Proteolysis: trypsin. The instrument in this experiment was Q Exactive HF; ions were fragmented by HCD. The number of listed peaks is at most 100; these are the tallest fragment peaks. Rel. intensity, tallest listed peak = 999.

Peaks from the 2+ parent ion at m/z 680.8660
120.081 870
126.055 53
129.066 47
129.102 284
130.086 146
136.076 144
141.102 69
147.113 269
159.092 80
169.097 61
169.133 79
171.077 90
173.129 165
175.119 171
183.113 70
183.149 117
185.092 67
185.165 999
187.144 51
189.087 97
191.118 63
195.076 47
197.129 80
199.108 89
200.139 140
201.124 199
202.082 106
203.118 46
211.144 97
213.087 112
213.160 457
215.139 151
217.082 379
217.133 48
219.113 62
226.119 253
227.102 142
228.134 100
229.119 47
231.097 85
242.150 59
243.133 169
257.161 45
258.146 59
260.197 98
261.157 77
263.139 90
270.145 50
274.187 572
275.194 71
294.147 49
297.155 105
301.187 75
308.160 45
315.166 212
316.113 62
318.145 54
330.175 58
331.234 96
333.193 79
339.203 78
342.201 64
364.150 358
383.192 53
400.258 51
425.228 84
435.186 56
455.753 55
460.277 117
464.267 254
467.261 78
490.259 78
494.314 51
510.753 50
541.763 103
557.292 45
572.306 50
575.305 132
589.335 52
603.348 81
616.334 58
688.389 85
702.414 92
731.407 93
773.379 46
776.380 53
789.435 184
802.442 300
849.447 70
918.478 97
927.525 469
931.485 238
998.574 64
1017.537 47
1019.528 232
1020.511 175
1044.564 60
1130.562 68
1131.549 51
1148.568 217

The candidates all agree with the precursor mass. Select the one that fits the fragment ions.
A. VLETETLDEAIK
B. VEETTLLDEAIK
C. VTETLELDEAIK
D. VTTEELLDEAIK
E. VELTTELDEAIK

The answer is A. The matched b and y ions number 12 for A, 7 for B, 7 for C, 7 for D and 10 for E.

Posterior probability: 99%
Assigned peaks: 129.102 (y1-H2O) | 130.086 (y1-NH3) | 147.113 (y1) | 185.165 (a2) | 213.160 (b2) | 260.197 (y2) | 316.113 (DEA internal) | 331.234 (y3) | 342.201 (b3) | 460.277 (y4) | 557.292 (y5-H2O) | 575.305 (y5) | 688.389 (y6) | 789.435 (y7) | 918.478 (y8) | 1019.528 (y9) | 1130.562 (y10-H2O) | 1131.549 (y10-NH3) | 1148.568 (y10)